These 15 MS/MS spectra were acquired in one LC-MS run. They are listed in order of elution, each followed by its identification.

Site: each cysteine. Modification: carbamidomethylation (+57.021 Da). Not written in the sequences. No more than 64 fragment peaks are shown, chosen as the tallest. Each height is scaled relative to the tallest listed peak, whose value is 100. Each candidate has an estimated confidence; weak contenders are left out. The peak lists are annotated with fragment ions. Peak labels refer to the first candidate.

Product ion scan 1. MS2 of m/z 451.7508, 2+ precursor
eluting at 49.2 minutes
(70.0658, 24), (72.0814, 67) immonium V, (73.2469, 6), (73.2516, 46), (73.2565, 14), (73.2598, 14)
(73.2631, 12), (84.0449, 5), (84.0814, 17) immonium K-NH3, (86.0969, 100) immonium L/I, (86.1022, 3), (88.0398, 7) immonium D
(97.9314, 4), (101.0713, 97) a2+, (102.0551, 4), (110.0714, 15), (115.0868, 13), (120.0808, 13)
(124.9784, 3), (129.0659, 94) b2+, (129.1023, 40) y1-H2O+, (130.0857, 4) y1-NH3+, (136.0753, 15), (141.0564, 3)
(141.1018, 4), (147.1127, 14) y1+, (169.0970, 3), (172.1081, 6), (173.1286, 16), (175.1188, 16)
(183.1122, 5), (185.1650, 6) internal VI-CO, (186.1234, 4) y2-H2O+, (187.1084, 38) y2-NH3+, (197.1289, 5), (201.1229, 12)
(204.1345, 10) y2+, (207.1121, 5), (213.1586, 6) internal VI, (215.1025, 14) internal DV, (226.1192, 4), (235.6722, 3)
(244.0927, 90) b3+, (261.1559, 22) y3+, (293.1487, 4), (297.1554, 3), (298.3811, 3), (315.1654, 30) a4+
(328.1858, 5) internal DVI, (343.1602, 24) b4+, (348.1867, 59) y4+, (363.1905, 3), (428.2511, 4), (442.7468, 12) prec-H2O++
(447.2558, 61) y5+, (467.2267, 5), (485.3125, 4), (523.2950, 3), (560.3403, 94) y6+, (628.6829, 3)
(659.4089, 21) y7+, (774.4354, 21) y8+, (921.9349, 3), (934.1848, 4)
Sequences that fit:
  GADVIVSGGK: 99%

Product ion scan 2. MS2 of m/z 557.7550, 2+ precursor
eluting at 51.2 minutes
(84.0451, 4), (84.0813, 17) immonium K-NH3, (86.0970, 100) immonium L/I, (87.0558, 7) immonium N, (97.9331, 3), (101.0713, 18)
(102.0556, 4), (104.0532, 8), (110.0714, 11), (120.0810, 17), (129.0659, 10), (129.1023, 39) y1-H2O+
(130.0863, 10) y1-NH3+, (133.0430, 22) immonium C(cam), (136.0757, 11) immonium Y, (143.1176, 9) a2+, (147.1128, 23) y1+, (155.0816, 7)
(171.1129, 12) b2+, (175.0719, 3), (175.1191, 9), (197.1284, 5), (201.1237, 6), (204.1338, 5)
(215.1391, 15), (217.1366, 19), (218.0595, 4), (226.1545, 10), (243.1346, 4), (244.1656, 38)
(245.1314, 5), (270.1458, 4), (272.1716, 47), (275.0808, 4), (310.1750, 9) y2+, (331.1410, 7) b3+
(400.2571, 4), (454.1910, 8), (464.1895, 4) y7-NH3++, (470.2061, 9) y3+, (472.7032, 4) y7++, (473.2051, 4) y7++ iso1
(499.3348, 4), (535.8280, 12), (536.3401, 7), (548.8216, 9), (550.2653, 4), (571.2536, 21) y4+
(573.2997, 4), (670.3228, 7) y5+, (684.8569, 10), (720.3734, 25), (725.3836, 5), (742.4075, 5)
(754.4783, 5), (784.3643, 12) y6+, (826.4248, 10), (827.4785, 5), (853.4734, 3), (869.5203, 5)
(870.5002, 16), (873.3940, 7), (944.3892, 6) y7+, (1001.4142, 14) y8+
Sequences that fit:
  LGCNVTCYK: 99%

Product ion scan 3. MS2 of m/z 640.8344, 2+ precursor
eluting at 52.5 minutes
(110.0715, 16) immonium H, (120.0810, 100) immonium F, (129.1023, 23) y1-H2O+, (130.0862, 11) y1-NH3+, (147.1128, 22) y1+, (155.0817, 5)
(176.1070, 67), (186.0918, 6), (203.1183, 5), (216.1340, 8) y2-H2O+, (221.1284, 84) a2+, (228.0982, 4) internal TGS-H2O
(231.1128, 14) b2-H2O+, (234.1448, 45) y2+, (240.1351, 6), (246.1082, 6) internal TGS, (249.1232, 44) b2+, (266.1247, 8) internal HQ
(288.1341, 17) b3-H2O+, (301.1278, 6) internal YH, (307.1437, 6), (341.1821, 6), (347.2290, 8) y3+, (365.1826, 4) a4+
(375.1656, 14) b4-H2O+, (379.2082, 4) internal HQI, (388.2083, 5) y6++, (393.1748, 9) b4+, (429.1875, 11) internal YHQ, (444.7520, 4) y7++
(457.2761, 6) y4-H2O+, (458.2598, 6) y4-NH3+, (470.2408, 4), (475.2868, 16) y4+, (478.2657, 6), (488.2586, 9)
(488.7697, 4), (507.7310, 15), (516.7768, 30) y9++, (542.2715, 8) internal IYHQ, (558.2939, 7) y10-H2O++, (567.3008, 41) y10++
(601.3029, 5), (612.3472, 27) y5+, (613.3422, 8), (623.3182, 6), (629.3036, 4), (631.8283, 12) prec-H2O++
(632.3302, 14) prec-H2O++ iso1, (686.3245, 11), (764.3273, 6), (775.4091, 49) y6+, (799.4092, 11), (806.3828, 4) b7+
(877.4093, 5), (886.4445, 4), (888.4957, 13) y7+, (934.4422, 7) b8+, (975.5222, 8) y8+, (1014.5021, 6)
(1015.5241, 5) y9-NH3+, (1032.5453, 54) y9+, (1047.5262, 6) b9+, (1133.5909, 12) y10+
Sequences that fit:
  FTGSIYHQISK: 99%

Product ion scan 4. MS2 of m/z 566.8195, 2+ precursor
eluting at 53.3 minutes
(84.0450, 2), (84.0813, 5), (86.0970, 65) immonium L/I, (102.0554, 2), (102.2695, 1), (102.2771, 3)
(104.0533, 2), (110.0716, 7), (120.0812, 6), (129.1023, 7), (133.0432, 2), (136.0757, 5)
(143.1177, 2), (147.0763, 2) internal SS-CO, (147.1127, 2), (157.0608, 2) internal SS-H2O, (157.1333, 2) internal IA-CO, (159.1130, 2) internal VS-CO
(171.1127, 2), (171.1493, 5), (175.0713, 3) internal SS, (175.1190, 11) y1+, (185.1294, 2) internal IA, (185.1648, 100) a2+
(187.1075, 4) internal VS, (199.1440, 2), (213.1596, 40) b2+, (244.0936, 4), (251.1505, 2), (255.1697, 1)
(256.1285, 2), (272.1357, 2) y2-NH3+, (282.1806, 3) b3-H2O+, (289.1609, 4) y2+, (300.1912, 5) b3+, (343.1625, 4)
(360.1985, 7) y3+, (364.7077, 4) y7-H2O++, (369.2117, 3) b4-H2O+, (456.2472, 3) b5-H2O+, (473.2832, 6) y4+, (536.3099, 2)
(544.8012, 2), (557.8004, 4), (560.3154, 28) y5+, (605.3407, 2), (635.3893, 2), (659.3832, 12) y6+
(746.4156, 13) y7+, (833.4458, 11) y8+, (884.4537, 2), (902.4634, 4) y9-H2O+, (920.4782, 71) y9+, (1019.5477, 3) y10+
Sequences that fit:
  LVSSSVSIANR: 99%

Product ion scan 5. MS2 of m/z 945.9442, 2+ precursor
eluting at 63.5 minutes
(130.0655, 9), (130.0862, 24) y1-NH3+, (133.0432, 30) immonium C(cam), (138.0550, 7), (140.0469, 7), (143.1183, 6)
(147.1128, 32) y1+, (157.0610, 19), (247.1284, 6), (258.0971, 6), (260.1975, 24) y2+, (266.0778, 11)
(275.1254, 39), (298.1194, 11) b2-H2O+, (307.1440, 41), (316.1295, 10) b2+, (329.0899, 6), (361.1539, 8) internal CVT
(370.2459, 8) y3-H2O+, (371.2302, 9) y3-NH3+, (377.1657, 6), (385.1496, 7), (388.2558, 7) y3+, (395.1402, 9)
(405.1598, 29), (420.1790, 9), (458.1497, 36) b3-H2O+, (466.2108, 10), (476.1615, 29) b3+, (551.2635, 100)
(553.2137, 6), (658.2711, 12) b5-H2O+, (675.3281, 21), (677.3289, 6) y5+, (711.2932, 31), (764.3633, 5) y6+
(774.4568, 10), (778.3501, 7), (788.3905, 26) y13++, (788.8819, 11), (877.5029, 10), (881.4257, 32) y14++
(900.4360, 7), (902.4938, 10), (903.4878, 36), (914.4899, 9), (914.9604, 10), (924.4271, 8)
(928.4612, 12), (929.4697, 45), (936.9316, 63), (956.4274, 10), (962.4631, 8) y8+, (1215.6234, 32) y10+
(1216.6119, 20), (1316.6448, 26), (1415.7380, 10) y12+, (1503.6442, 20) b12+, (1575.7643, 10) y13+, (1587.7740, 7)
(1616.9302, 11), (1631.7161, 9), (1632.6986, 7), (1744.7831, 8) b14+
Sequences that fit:
  EWCVTPRPTSCEQLK: 99%

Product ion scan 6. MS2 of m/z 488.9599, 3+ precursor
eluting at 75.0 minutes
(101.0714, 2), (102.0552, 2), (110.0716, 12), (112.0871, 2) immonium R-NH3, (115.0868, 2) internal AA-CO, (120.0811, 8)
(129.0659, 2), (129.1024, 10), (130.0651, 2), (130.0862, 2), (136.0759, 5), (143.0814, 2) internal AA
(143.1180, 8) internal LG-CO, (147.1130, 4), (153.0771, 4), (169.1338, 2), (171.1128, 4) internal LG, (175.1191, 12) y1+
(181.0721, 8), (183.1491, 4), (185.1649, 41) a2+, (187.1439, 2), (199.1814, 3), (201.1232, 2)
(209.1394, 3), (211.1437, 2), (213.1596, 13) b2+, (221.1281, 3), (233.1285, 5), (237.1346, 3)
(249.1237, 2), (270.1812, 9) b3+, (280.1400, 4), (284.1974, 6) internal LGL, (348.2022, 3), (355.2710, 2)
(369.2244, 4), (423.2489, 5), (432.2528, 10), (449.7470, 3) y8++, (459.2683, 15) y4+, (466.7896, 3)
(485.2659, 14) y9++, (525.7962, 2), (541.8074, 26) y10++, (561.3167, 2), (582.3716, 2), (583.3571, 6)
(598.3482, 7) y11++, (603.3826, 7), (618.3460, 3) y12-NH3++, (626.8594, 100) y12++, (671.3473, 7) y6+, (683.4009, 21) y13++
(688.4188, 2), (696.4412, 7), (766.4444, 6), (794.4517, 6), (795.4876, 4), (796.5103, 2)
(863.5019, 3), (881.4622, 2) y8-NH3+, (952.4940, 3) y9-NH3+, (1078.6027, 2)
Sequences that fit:
  VLGLLAARPDGINR: 99%

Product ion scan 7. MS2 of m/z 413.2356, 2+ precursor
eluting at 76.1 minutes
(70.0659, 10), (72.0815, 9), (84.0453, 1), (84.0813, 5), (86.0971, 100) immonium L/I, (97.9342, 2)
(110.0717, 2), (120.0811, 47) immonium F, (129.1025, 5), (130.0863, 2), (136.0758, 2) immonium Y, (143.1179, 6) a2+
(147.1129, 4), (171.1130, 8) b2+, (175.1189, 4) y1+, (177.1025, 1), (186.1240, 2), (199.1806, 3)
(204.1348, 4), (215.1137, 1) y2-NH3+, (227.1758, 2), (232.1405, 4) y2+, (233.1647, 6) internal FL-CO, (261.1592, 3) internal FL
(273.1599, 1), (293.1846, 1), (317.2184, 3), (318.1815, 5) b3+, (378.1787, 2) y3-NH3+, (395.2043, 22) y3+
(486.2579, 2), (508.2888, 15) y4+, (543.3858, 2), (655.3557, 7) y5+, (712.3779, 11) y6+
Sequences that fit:
  LGFLYGR: 99%

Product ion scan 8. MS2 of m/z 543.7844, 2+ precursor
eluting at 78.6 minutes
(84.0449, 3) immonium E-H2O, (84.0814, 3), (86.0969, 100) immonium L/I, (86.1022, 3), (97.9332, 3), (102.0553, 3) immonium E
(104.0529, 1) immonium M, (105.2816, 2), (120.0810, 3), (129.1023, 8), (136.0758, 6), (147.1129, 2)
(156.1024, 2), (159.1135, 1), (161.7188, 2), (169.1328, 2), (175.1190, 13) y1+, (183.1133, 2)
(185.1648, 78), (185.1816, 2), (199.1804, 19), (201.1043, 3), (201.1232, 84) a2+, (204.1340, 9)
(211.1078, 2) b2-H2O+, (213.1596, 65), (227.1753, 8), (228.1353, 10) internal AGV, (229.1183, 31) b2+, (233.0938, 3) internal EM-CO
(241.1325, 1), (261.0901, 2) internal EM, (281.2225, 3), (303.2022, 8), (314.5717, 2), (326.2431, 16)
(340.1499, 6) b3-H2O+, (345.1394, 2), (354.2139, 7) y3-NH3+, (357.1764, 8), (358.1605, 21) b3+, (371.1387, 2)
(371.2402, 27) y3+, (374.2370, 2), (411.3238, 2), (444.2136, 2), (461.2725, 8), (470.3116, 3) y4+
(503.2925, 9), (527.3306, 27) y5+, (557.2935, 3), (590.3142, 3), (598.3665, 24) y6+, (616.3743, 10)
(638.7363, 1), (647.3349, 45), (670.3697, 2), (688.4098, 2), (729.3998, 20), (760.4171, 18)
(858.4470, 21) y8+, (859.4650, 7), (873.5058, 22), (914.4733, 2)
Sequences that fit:
  DIEMAGVPVR: 99%

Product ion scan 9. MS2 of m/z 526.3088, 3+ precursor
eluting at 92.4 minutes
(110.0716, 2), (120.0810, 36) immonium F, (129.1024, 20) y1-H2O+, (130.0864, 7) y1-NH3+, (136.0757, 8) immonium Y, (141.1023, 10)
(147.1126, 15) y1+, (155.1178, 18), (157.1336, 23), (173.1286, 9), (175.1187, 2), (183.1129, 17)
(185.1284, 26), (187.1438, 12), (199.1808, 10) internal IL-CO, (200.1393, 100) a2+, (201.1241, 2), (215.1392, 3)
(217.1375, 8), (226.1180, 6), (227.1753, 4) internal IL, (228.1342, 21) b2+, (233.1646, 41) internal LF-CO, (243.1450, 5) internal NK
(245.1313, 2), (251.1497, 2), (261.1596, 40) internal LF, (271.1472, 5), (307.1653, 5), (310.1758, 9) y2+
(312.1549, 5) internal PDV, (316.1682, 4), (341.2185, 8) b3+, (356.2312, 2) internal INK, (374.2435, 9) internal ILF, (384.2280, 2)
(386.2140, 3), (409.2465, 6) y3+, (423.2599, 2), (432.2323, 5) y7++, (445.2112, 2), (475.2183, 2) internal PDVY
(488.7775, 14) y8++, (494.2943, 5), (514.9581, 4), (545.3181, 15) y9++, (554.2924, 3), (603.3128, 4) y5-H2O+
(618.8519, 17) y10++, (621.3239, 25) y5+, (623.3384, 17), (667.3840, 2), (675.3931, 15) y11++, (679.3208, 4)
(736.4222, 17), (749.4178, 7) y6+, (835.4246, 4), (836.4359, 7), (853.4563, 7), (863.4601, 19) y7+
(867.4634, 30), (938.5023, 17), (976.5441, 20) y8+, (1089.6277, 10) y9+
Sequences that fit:
  NILFIINKPDVYK: 99%

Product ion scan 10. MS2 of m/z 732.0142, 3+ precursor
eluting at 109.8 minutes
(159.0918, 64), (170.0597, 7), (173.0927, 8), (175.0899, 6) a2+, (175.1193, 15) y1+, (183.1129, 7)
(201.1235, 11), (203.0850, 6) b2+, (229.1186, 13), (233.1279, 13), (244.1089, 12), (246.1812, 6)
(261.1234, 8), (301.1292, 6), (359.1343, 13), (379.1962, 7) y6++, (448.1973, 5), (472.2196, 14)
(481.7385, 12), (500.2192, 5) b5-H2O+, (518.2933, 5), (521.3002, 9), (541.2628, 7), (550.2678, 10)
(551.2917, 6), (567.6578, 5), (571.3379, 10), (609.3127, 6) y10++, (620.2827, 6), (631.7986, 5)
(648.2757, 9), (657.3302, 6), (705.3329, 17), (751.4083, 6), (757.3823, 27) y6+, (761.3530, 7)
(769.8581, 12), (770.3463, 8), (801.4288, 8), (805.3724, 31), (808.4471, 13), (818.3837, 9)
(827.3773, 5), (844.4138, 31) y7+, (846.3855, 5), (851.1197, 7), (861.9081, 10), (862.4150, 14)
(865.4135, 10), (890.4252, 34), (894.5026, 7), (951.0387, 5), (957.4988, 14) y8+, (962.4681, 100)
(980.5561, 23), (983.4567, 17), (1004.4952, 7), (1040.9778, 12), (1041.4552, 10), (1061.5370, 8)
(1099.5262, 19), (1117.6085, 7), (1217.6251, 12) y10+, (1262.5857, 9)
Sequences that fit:
  AMESVVGGDMPYLSPNELER: 90%

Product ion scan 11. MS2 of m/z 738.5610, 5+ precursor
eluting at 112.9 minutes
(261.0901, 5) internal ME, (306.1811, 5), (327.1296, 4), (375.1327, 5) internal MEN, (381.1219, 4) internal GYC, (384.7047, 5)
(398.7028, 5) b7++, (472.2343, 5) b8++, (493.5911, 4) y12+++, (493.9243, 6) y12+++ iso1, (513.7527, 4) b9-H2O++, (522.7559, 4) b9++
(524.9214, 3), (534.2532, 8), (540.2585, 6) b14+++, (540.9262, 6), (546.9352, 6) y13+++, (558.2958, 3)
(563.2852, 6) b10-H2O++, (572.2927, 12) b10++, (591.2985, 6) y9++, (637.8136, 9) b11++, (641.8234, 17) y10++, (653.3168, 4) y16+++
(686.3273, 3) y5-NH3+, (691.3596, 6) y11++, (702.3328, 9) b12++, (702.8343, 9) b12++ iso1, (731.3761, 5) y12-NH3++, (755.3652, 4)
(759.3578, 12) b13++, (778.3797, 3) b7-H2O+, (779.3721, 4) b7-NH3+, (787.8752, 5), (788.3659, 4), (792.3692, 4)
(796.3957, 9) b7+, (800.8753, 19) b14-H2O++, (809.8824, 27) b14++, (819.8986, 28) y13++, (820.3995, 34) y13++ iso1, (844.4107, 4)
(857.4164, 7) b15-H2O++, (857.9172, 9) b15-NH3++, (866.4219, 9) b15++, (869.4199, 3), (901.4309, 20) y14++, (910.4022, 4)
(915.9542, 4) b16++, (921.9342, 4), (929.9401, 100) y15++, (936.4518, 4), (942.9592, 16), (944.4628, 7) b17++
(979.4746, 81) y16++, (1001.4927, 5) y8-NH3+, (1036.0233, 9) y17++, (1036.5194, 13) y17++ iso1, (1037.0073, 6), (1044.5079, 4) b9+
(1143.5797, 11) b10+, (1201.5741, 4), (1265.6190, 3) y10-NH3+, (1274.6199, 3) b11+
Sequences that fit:
  TKHENSVFTVMENTLVGYCPVTYTTLNERER: 99%

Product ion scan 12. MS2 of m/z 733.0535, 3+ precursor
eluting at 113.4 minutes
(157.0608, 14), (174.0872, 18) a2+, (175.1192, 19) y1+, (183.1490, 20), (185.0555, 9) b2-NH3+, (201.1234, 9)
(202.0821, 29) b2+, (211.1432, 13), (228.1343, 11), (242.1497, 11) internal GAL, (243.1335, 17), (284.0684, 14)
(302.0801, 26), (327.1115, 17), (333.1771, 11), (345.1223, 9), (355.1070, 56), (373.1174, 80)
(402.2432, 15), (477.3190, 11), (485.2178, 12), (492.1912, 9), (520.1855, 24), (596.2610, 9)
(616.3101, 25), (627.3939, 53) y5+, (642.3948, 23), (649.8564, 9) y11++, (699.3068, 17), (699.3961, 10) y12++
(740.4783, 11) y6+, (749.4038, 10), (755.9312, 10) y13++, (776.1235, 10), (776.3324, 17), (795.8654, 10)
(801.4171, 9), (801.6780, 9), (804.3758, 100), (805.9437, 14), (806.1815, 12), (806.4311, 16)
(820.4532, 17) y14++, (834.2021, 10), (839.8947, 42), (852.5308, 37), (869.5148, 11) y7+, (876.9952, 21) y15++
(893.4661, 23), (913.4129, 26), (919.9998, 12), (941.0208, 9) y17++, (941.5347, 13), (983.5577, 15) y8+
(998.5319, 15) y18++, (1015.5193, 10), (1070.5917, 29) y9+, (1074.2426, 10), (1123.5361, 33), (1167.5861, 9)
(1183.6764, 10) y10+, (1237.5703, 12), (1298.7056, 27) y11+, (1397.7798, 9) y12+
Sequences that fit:
  NSDGALELVDLSNELPNLKR: 99%

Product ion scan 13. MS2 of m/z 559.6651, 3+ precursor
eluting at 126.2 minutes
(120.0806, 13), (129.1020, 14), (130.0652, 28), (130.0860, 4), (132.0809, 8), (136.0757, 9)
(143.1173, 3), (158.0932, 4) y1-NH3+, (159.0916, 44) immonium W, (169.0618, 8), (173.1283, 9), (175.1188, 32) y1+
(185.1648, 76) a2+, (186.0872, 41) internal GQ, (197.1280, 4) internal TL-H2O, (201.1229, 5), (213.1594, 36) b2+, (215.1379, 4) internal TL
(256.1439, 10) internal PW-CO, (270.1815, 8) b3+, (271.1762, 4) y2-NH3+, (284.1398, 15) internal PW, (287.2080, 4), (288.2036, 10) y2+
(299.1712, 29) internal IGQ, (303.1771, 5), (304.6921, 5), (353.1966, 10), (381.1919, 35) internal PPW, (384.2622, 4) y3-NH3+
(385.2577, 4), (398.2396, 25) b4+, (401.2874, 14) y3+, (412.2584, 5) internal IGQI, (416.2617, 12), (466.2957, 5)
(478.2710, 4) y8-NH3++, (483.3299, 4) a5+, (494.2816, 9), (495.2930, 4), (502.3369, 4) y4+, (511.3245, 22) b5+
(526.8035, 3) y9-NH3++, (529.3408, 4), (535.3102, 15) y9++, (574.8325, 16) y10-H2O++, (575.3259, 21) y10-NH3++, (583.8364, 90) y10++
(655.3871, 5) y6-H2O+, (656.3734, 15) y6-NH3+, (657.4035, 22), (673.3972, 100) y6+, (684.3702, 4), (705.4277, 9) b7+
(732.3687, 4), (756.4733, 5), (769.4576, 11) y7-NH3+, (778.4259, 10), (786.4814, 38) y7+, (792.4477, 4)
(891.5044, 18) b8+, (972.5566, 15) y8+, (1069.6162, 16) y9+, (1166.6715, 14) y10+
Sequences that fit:
  VIGQIPPWLNGTLLR: 99%

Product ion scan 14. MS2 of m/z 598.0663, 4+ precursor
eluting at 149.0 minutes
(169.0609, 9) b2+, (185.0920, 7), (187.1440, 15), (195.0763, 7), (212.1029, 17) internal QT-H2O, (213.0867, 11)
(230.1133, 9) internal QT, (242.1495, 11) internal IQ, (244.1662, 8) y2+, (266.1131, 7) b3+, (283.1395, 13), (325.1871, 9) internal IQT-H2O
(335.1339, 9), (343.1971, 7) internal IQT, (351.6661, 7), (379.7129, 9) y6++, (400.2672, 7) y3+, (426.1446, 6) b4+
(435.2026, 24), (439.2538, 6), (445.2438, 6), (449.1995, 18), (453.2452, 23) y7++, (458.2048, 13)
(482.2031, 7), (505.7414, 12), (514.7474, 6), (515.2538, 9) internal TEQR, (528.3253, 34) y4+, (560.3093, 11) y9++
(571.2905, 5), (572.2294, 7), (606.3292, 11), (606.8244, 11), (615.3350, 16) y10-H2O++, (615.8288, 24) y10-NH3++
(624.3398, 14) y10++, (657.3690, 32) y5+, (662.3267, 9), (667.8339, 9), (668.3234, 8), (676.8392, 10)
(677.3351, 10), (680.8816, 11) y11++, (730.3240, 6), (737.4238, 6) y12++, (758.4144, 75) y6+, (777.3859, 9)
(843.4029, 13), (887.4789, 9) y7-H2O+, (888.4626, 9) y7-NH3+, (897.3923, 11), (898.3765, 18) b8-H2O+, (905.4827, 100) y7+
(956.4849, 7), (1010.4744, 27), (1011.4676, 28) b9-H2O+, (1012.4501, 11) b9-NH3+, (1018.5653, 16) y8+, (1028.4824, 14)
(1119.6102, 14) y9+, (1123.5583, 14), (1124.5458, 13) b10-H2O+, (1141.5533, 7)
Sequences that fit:
  [Gln->pyro-Glu]-QGPCFLTELIQTIFTEQRPK: 90%

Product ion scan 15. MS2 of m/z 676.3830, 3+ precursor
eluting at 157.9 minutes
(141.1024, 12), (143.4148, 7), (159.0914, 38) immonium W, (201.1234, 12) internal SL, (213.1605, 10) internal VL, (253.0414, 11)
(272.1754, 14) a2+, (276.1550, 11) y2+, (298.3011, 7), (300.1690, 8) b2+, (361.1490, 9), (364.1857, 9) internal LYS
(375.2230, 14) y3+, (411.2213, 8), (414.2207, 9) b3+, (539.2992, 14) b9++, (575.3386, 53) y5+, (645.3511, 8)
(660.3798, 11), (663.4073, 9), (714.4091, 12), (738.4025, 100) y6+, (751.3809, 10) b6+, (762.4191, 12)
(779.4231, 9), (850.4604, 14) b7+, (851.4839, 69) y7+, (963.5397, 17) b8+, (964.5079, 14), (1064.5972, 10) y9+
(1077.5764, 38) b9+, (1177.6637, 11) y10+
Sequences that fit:
  IWNIHSVLNVLYSLVEK: 99%

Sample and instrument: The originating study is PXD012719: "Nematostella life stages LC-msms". Organism of origin: Nematostella vectensis. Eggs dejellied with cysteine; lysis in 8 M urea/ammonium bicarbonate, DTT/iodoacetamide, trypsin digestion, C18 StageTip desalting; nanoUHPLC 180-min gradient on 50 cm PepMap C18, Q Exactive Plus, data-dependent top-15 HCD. Digestion: trypsin. Precursors were fragmented using HCD.